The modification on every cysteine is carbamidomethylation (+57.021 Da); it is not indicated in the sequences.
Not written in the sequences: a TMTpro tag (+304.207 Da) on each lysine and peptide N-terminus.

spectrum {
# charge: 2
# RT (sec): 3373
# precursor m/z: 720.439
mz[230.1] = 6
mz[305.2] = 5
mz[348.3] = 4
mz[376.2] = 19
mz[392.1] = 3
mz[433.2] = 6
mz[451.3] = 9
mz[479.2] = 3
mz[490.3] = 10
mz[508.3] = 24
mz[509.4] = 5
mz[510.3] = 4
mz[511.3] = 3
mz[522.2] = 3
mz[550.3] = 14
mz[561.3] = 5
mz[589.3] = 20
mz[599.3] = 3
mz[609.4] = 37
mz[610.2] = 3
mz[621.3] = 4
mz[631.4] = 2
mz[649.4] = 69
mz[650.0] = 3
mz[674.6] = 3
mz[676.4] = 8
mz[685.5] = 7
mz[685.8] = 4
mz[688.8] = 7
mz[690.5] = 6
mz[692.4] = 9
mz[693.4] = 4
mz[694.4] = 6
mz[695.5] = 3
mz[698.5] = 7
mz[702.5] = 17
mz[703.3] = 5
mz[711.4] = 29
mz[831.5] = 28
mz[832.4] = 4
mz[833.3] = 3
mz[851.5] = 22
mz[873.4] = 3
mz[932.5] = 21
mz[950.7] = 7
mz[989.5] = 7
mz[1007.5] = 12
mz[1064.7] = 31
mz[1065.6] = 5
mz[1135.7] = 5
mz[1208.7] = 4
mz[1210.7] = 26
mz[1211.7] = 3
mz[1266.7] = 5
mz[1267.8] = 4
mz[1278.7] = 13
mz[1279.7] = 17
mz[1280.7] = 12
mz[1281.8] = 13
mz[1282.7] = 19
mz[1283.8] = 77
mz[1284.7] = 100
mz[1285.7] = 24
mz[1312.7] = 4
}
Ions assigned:
  348.3 a1+
  376.2 b1+
  451.3 y1+
  490.3 b3+
  508.3 y2+
  509.4 y2+ isotope
  589.3 b4+
  609.4 y3+
  711.4 precursor-H2O++
  831.5 b6+
  832.4 b6+ isotope
  851.5 y5+
  932.5 b7+
  950.7 y6+
  1007.5 y7+
  1064.7 y8+
  1065.6 y8+ isotope
Potential peptides: {"AGGVEITGK": "almost certain, 98%"}
Modified residues: only the fixed ones
Backbone bonds with an ion: 7 of 8
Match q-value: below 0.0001
Protein: Ig-like domain repeat protein (KY5_5117, A0A291QFC0)
Protein positions: 515-523
Taxon: Streptomyces formicae

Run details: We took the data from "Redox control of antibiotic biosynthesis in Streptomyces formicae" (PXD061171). Derived from Streptomyces formicae. Sample conditions: material: whole-cell biomass; medium: SFM agar; time: 5 days growth. Cleaved with trypsin. Fragmentation was carried out by CID, with Orbitrap Eclipse as the instrument. Fragment m/z values are accurate only to about 0.5.